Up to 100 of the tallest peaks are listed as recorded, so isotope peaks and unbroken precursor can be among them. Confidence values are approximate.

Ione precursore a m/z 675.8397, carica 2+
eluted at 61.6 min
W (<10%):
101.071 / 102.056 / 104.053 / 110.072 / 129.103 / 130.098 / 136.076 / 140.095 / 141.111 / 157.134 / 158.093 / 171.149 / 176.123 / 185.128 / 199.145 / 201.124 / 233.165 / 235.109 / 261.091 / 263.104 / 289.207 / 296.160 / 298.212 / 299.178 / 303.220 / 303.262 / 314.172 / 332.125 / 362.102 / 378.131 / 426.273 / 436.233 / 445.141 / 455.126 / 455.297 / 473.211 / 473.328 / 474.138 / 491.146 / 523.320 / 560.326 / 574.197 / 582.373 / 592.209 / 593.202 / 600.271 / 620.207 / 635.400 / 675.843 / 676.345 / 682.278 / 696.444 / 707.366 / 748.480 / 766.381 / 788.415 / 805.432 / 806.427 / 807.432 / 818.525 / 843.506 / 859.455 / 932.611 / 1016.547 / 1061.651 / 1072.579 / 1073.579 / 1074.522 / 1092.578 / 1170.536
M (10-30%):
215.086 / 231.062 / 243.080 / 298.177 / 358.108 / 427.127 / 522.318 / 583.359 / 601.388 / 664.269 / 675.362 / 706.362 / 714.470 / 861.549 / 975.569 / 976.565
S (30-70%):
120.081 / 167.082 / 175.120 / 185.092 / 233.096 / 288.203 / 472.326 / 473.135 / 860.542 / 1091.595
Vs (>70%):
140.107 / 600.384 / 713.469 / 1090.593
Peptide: EMDDFLQK(prop)LR, fairly high
Chemical formula: C59H95N15O19S
Theoretical neutral mass: 1349.6649 Da
Explained intensity: 64%
Bond coverage: 8 of 9
Source protein: Phosphomannomutase 2 (PMM2, O15305)
Location: 27-36
Peak labels: 101.071 Q immonium, 102.056 a1, 104.053 M immonium, 120.081 F immonium, 158.093 y1-NH3, 175.120 y1, 176.123 y1 iso1, 231.062 internal DD, 233.096 a2, 235.109 internal DF-CO, 243.080 b2-H2O, 261.091 b2, 263.104 internal DF, 288.203 y2, 289.207 y2 iso1, 298.212 internal K(prop)L, 358.108 b3-H2O, 362.102 internal MDD, 378.131 internal DDF, 426.273 internal LQK(prop), 455.297 y3-NH3, 472.326 y3, 473.135 b4-H2O, 473.328 y3 iso1, 474.138 b4-H2O iso1, 491.146 b4, 582.373 y4-H2O, 583.359 y4-NH3, 600.384 y4, 601.388 y4 iso1, 620.207 b5-H2O, 675.843 p++, 696.444 y5-NH3, 713.469 y5, 714.470 y5 iso1, 843.506 y6-NH3, 860.542 y6, 861.549 y6 iso1, 975.569 y7, 976.565 y7 iso1, 1072.579 y8-H2O, 1073.579 y8-H2O iso1, 1090.593 y8, 1091.595 y8 iso1

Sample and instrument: Species: Homo sapiens. Digestion: trypsin. Acquisition: HCD on Q Exactive HF.